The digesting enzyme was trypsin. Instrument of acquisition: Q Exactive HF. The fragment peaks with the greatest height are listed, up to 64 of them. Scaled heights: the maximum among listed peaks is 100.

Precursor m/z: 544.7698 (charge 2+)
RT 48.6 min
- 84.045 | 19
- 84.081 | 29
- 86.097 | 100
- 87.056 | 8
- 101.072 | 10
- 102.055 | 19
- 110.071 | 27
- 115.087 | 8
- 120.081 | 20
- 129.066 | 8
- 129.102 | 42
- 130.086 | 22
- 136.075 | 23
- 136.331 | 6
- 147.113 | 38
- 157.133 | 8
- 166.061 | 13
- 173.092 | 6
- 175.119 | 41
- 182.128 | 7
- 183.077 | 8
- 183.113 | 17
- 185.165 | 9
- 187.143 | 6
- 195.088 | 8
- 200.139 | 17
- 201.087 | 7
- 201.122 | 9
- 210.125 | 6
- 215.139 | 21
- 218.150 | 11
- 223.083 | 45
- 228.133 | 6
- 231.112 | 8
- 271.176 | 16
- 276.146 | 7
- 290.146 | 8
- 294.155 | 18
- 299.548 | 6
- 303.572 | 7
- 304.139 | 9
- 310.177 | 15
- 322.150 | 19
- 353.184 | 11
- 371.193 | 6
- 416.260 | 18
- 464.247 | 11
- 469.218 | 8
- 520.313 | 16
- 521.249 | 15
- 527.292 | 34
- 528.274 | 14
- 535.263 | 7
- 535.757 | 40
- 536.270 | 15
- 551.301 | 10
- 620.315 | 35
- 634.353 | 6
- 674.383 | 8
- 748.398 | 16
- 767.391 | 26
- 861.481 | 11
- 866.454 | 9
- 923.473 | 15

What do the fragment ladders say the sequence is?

The precursor m/z of 544.7698 at charge 2+ translates to a neutral mass of 1087.525 Da.

Reading from the C-terminal end, the y series starts at water plus a proton (19.018):
y1 175.119: +156.101 = R
y ion 521.249: +346.130 = an open gap
y ion 620.315: +99.066 = V
y ion 767.391: +147.076 = F
y ion 866.454: +99.063 = V
y ion 923.473: +57.019 = G
Interval from the last y ion to the full peptide (MH+): 165.06 = H with the terminal +27.99

b ions: N-terminus first, starting mass one proton (1.007):
b1 166.061: +165.054 = H with the terminal +27.99
b2 223.083: +57.022 = G
b3 322.150: +99.067 = V
b4 469.218: +147.068 = F

Partial sequence: [Formyl]-HGVFV(346.130 Da)R.

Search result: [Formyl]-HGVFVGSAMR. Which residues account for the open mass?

Gap 346.130 -> GSAM (346.131)
Total: 1087.523 Da calculated, 1087.525 Da from the precursor.

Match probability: 0.85
Explained peaks: Imm-H 110.071 | Imm-F 120.081 | b1 166.061 | y1 175.119 | a2 195.088 | b2 223.083 | a3 294.155 | b3-H2O 304.139 | b3 322.150 | b4 469.218 | y5 521.249 | precursor-H2O++ 535.757 | y6 620.315 | y7 767.391 | y8 866.454 | y9 923.473